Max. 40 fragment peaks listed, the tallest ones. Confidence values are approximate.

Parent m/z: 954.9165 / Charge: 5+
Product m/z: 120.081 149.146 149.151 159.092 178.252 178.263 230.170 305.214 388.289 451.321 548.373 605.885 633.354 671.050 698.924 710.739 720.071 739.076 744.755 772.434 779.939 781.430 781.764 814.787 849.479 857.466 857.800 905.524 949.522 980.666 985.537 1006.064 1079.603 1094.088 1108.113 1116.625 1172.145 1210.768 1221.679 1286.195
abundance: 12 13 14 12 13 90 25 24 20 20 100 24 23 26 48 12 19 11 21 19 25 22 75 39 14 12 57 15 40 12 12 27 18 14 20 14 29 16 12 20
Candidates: {"[+304.2071]-VRYEC[+57.0215]NK[+304.2071]PLELFGQVEVMC[+57.0215]ENGIWTEK[+304.2071]PK[+304.2071]": "99%"}
Modifications: a TMTpro tag on the N-terminus, carbamidomethylation on C5, a TMTpro tag on K7, carbamidomethylation on C19, a TMTpro tag on K27 and a TMTpro tag on K29
Molecular formula: C189[13C]28H345N45[15N]8O59S3
Calculated monoisotopic mass: 4769.5490 Da
Mass error: -0.6 ppm
Matched intensity: 72%
Backbone bonds with an ion: 15 of 28
Protein match: Complement factor H (Cfh, P06909)
Protein positions: 1078-1106
Stretches of unproven order: V1-K7, P8-E10, V17-M18, E20-I23, T25-E26
Fragment assignments: 120.081 imm(F), 159.092 imm(W), 305.214 cleaved tag, 451.321 y1, 548.373 y2, 605.885 y5++, 633.354 b10+++, 671.050 b11+++, 698.924 y6++, 720.071 b12+++, 739.076 b13+++, 779.939 b7++, 781.764 b14+++, 814.787 b15+++, 849.479 WTEK[+304.2071] internal, 857.800 b16+++, 905.524 y10++, 949.522 b10++, 980.666 y3, 985.537 y11++, 1006.064 b11++, 1079.603 b12++, 1108.113 b13++, 1172.145 b14++, 1210.768 y5, 1221.679 b15++, 1286.195 b16++

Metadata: The sample is from Mus musculus. Sample conditions: material: heart. The digestion used trypsin. Note that the data were acquired on Orbitrap Fusion Lumos with HCD fragmentation.